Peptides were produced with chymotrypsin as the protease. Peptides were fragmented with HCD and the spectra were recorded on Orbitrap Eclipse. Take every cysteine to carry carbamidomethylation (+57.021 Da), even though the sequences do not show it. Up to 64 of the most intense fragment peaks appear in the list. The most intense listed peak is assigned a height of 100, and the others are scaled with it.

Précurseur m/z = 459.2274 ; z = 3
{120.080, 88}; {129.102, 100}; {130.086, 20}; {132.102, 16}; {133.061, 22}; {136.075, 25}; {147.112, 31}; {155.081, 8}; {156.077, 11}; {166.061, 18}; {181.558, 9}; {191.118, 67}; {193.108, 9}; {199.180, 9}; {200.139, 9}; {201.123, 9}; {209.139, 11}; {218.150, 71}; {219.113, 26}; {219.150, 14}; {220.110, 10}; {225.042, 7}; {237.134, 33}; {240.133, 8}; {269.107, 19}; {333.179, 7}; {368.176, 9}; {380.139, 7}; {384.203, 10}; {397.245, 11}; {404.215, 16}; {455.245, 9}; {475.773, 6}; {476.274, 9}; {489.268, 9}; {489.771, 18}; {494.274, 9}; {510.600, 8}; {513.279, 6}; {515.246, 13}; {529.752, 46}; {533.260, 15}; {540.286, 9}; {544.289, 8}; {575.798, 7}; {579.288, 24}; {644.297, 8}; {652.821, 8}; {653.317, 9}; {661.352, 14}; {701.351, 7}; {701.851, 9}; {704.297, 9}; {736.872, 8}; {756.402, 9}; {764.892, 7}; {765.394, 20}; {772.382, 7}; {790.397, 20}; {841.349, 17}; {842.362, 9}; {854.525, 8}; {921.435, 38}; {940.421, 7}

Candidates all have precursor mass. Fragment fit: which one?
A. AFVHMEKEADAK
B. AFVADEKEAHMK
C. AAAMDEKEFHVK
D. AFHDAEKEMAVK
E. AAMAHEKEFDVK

A, i.e. AFVHMEKEADAK.

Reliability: near certain, 99%
Fragment assignments: y1 at 147.112 | y2 at 218.150 | y3 at 333.179 | y4 at 404.215 | y5 at 533.260 | y6 at 661.352 | y7 at 790.397 | y8 at 921.435 | y9 2+ at 529.752 | y10 2+ at 579.288 | y11 2+ at 652.821 | b2 at 219.113 | b4 at 455.245 | y1-H2O at 129.102 | y1-NH3 at 130.086 | y2-H2O at 200.139 | y2-NH3 at 201.123 | y5-H2O at 515.246 | y7-H2O at 772.382 | y11-NH3 2+ at 644.297 | a2 at 191.118 | int(VH-CO) at 209.139 | int(VH) at 237.134 | int(HM) at 269.107 | int(VHM) at 368.176 | int(FVH) at 384.203 | imm(F) at 120.080 | y2 isotope at 219.150 | y11 2+ isotope at 653.317